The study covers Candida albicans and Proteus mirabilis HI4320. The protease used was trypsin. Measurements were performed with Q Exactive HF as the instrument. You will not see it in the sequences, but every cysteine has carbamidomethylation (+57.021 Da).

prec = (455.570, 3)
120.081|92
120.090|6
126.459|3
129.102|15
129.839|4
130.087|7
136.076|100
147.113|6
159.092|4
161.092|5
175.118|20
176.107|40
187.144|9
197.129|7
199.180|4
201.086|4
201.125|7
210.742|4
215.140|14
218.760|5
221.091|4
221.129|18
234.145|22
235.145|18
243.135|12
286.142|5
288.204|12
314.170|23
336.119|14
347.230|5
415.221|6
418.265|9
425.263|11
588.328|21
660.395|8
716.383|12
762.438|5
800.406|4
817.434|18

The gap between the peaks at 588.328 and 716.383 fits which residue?
That is a gap of 128.055, so it matches glutamine (Q) (residue mass 128.059).

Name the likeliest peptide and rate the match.
VYGDLTQYHLR
How sure: 0.99

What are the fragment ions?
Imm-Y = 136.076 | y1 = 175.118 | a2 = 235.145 | int. GDL = 286.142 | y2 = 288.204 | int. YGD = 336.119 | y3 = 425.263 | y4 = 588.328 | y5 = 716.383 | y6-NH3 = 800.406 | y6 = 817.434

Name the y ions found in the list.
y1, y2, y3, y4, y5 and y6.

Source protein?
Phosphotransferase/phosphoserine phosphatase (PMI2382, B4EW70, Proteus mirabilis), residues 173 to 183.